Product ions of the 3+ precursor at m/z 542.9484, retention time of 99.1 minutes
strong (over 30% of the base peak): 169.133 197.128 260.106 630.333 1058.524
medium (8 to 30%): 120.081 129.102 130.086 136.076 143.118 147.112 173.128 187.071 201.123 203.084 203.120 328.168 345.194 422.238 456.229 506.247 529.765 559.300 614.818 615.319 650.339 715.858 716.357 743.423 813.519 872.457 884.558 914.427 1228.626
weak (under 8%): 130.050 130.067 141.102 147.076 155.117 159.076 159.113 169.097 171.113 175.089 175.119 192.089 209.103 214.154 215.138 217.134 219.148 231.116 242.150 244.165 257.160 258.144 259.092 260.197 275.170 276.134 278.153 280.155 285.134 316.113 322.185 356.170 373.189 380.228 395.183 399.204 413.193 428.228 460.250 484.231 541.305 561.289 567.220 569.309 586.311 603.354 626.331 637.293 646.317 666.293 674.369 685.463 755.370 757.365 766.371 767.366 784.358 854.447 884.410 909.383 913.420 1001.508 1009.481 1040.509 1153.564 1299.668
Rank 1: PVMAGIGEEIAHFQK
Chance of being right: 99%
Mods: none; Calculated mass: 1625.8236 Da; Error: -0.1 ppm; Matched intensity: 73%; Bond coverage: 13 of 14; From protein: Nuclear pore complex protein Nup214 (NUP214, P35658); Residues whose order the peaks leave open: P1-V2
Assigned peaks:
| m/z | ion |
|---|---|
| 147.112 | y1 |
| 275.170 | y2 |
| 422.238 | y3 |
| 559.300 | y4 |
| 280.155 | y4(2+) |
| 630.333 | y5 |
| 743.423 | y6 |
| 872.457 | y7 |
| 1001.508 | y8 |
| 1058.524 | y9 |
| 529.765 | y9(2+) |
| 586.311 | y10(2+) |
| 1228.626 | y11 |
| 614.818 | y11(2+) |
| 1299.668 | y12 |
| 650.339 | y12(2+) |
| 715.858 | y13(2+) |
| 197.128 | b2 |
| 328.168 | b3 |
| 399.204 | b4 |
| 456.229 | b5 |
| 569.309 | b6 |
| 626.331 | b7 |
| 755.370 | b8 |
| 884.410 | b9 |
| 129.102 | y1-H2O |
| 130.086 | y1-NH3 |
| 257.160 | y2-H2O |
| 258.144 | y2-NH3 |
| 854.447 | y7-H2O |
| 1040.509 | y9-H2O |
| 169.133 | a2 |
| 428.228 | a5 |
| 143.118 | internal GI-CO |
| 159.076 | internal GE-CO |
| 171.113 | internal GI |
| 175.089 | internal MA-CO |
| 187.071 | internal GE |
| 203.084 | internal MA |
| 203.120 | internal VM-CO |
| 209.103 | internal AH |
| 231.116 | internal VM |
| 242.150 | internal AGI |
| 259.092 | internal EE |
| 260.106 | internal MAG |
| 276.134 | internal FQ |
| 285.134 | internal HF |
| 316.113 | internal GEE |
| 322.185 | internal IAH |
| 356.170 | internal AHF |
| 373.189 | internal MAGI |
| 413.193 | internal HFQ |
| 484.231 | internal AHFQ |
| 120.081 | immonium F |
| 615.319 | y11(2+) iso1 |
| 716.357 | y13(2+) iso1 |

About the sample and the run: Sample species: Homo sapiens. Conditions of this sample: strain: K562; treatment: none (nuclear proteome); extract: nuclear extract, FASP digest; method: label-free, SAX fractionation; fraction: SAX pH 3. The fragmentation method was HCD.